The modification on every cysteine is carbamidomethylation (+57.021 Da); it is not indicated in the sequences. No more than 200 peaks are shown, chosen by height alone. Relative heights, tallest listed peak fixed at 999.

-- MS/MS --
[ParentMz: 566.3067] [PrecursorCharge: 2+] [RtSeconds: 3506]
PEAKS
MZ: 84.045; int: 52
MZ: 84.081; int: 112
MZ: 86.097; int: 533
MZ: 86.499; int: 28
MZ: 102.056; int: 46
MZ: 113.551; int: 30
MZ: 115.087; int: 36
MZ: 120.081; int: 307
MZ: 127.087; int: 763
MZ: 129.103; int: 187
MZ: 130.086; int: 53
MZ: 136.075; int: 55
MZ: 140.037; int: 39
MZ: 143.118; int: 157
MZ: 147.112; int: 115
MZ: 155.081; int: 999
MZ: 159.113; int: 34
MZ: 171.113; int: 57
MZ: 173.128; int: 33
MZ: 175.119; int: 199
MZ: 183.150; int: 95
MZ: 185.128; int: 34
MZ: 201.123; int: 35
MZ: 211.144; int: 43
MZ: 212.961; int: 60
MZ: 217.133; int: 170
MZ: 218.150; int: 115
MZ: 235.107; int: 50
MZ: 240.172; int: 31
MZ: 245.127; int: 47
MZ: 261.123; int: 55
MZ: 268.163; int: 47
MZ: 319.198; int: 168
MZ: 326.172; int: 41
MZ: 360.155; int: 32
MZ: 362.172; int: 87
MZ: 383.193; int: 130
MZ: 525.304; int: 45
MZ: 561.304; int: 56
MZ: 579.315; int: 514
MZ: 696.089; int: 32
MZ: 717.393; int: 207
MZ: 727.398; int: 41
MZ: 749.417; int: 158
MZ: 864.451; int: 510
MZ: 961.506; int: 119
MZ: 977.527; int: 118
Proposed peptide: GPLDGIPYTAK
Match probability: 0.99
Modified residues: none
Calculated monoisotopic mass: 1130.5972 Da
Precursor mass error: +1.5 ppm
Explained intensity: 76%
Backbone bonds with an ion: 7 of 10
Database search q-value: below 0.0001
Precursor neutral mass: 1130.599 Da
Order not fixed by the main ion series: G1-P2, G5-I6, P7-Y8
Peak assignments: imm(K-NH3) (84.081), imm(L/I) (86.097), a2 (127.087), y1-H2O (129.103), y1-NH3 (130.086), imm(Y) (136.075), GI-CO internal (143.118), y1 (147.112), b2 (155.081), GI internal (171.113), PL-CO internal (183.150), y2-NH3 (201.123), PL internal (211.144), y2 (218.150), a3 (240.172), PY internal (261.123), b3 (268.163), y3 (319.198), PLD internal (326.172), PYT internal (362.172), b4 (383.193), y5-H2O (561.304), y5 (579.315), y7 (749.417), y8 (864.451), y9 (977.527)

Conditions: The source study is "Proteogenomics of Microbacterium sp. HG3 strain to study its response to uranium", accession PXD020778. The sample under study is from Microbacterium sp. Sample conditions: strain: HG3. The peptides come from proteins digested with trypsin. The instrument in this experiment was Q Exactive HF.